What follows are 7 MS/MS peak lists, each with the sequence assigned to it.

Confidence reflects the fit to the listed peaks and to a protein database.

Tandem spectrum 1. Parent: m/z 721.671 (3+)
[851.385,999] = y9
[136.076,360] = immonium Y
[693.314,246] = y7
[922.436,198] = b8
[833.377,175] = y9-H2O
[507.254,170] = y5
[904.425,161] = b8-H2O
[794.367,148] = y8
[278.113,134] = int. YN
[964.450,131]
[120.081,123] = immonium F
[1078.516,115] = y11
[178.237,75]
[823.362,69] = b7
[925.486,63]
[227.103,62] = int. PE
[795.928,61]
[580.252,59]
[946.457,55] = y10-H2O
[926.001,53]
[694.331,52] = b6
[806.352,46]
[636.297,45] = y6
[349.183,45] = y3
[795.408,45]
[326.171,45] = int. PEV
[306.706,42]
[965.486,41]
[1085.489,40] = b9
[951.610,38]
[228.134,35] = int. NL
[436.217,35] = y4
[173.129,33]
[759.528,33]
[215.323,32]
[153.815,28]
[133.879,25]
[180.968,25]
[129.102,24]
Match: QYGFTPEVYNLGTGEASSSR
Match probability: 99%
Alternatives: -
Bonds covered: 11 of 19
Measured neutral mass: 2161.991 Da

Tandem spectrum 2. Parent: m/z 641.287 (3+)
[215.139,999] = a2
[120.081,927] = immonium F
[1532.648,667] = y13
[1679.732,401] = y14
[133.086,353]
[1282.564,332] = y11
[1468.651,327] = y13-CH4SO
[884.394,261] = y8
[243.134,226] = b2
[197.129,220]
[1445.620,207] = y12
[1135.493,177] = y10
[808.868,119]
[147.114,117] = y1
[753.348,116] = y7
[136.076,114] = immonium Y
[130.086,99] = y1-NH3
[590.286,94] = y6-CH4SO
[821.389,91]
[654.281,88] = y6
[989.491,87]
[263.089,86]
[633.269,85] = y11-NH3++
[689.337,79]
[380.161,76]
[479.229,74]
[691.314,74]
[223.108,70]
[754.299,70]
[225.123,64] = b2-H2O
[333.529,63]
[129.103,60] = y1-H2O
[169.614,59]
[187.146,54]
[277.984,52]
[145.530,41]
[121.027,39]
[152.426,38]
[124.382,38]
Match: ELFSYFNHMVM[Oxidation]GSTDK
Match probability: 99%
Alternatives: -
Bonds covered: 9 of 15
Species: Trichoplusia ni
Measured neutral mass: 1920.839 Da

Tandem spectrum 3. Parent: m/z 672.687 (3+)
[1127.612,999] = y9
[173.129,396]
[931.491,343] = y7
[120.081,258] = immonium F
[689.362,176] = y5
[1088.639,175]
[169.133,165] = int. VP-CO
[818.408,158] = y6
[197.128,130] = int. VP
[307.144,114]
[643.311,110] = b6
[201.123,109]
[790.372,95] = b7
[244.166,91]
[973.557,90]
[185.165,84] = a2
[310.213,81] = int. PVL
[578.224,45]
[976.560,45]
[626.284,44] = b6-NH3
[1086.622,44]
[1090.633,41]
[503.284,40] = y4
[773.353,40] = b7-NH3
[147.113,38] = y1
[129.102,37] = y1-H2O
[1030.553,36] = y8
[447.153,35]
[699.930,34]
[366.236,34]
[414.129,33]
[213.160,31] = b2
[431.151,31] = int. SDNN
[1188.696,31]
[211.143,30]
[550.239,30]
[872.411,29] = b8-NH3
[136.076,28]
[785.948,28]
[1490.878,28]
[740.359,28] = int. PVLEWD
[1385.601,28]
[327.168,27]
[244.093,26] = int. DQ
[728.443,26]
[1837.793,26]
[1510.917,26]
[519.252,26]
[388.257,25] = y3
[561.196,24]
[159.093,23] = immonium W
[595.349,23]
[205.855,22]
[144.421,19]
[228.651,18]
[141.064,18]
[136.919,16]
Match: LVSDNNFVPVLEWDQLK
Match probability: 99%
Alternatives: -
Bonds covered: 11 of 16
Species: Trichoplusia ni
Measured neutral mass: 2015.039 Da

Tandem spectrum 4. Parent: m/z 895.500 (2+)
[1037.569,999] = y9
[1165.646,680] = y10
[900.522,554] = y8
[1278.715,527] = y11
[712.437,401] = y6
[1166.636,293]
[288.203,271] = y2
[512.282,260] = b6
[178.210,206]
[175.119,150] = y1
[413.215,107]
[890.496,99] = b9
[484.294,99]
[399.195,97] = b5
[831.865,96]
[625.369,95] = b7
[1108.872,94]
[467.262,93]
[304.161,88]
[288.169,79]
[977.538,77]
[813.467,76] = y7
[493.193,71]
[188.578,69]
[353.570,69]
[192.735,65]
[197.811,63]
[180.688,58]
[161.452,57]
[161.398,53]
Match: VGGGQLIQHSTPVVELR
Match probability: 99%
Alternatives: -
Bonds covered: 9 of 16
Measured neutral mass: 1788.985 Da

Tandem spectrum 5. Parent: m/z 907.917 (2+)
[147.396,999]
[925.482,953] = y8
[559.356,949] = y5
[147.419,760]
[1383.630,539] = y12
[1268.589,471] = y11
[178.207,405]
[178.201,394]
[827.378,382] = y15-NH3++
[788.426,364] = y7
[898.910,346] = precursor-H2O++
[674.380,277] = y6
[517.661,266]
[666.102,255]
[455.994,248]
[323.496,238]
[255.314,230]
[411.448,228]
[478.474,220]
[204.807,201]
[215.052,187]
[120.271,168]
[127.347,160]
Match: GSSSLDNNDHNDGLLTR
Match probability: 90%
Alternatives: -
Bonds covered: 6 of 16
Species: Trichoplusia ni
Measured neutral mass: 1813.819 Da

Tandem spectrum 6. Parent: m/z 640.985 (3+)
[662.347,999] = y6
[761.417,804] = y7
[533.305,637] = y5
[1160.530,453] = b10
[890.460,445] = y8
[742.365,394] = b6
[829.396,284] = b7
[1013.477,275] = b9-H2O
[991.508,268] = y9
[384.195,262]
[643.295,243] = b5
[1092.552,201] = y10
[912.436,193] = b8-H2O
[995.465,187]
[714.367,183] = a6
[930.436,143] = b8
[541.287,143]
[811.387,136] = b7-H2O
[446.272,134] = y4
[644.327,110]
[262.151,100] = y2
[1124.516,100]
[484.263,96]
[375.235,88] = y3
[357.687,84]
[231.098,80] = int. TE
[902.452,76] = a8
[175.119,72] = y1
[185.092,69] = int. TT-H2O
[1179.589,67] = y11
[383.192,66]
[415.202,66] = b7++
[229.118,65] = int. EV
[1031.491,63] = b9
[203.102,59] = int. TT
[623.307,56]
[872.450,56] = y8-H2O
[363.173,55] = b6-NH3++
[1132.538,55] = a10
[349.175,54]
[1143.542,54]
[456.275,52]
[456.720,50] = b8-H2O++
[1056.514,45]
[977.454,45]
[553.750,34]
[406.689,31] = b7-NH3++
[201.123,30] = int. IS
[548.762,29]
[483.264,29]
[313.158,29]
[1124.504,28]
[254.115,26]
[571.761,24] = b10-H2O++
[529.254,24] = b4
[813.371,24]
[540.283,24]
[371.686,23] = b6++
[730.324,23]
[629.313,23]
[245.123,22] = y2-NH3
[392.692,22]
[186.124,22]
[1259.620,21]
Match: WRGENVSTTEVESAISR
Match probability: 98%
Alternatives: -
Bonds covered: 13 of 16
Measured neutral mass: 1919.933 Da

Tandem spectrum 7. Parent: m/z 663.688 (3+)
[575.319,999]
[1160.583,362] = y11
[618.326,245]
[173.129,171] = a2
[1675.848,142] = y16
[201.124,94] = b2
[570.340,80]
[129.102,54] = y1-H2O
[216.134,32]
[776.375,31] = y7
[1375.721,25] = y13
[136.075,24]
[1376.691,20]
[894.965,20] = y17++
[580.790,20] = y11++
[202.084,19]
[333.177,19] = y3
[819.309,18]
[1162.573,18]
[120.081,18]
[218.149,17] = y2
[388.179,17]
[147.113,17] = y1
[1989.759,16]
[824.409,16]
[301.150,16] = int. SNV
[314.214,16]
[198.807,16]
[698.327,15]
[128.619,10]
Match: SLISNVSKPSSIDQSIDAK
Match probability: 90%
Alternatives: -
Bonds covered: 8 of 18
Species: Trichoplusia ni
Measured neutral mass: 1988.042 Da

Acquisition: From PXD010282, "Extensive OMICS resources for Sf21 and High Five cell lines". Species listed for the study: Spodoptera frugiperda and Trichoplusia ni. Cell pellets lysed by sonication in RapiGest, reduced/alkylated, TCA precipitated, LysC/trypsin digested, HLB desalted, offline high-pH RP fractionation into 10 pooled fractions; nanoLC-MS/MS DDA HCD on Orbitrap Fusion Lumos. The enzyme used for digestion was trypsin. Multiply charged fragments may be listed at their singly charged m/z, since the data were charge-deconvoluted.